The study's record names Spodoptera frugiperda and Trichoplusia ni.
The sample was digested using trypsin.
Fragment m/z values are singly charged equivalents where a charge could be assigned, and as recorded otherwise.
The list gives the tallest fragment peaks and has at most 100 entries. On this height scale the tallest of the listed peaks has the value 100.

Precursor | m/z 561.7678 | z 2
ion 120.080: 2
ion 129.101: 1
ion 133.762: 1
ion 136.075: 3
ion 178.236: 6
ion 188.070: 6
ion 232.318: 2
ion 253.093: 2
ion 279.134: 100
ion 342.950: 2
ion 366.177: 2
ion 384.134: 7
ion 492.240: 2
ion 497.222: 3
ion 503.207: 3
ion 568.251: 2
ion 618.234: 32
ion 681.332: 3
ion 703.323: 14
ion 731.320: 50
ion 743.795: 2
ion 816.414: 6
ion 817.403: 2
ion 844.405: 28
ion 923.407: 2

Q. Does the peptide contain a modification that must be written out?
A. No modification to report.

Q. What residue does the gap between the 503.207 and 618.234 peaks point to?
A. Delta = 115.027; match: aspartate (D) (residue mass 115.027).

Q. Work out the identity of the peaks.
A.
279.13  y2
731.32  b6
618.23  b5
844.41  b7
703.32  a6
384.13  int. MHD
816.41  a7
503.21  b4
136.08  Y immonium
253.09  int. HD
366.18  int. HDI

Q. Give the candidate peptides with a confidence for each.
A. YAMHDILPY [confident]

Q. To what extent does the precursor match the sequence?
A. The theoretical m/z is 561.7681, which gives an error of -0.5 ppm.

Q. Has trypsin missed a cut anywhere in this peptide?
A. No missed cleavages.

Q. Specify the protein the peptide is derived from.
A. E2 ubiquitin-conjugating enzyme (LOC113503830, A0A7E5WLV8, Trichoplusia ni), residues 457 to 465.